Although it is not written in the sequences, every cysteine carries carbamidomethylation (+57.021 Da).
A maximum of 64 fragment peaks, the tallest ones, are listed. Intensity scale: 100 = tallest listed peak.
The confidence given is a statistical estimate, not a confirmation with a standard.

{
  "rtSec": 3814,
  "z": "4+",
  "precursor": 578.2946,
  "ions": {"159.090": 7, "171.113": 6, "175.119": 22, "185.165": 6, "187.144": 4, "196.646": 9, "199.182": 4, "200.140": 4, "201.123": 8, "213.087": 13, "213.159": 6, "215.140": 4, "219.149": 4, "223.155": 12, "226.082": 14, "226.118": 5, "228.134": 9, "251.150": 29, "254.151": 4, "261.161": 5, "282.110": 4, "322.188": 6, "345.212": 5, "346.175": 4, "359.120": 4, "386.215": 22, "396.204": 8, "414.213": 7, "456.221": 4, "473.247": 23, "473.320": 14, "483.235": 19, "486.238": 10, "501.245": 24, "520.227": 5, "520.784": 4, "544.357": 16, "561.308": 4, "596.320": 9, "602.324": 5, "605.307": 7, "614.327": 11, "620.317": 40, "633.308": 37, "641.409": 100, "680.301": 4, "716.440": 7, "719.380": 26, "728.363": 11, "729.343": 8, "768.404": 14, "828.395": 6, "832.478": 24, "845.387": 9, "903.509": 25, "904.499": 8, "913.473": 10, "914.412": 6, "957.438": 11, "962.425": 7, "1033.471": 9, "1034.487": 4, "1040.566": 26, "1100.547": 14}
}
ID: HLYSLNANDEIHALVFSPNR
Confidence: 0.99
Molecular formula: C103H156N30O31 | Calculated monoisotopic mass: 2309.1553 Da | Mass error: -2.6 ppm | Bond coverage: 13 of 19 | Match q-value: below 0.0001 | From protein: Guanine nucleotide-binding protein subunit beta-like protein (SMACR_07639, A0A8S9A073) | Location: 226-245 | Organism: Sordaria macrospora | Observed mass: 2309.149 Da | Residues whose order the peaks leave open: H1-L2, A7-I11, P18-N19
Fragment ions: y5 = 620.317 | b2 = 251.150 | y6 = 719.380 | y9 = 1040.566 | y8 = 903.509 | y7 = 832.478 | b4 = 501.245 | y4 = 473.247 | y3 = 386.215 | y1 = 175.119 | b4-H2O = 483.235 | a2 = 223.155 | b5 = 614.327 | b6 = 728.363 | b5-H2O = 596.320 | internal LN = 228.134 | b3-H2O = 396.204 | internal SL = 201.123 | b3 = 414.213 | internal IHA = 322.188 | internal LV-CO = 185.165 | internal LV = 213.159 | internal NDE = 359.120 | y9++ = 520.784 | y4-NH3 = 456.221 | internal LN-CO = 200.140

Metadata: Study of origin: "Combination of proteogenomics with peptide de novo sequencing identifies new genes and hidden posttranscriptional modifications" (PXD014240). Sampled organism(s): Sordaria macrospora. Conditions of this sample: strain: R19027 (wild type); genotype: wild type; genome: PRJNA391581; material: mycelium; time: 7 days; medium: BMM liquid medium; method: trypsin digestion, pH 8. The proteins underwent trypsin digestion.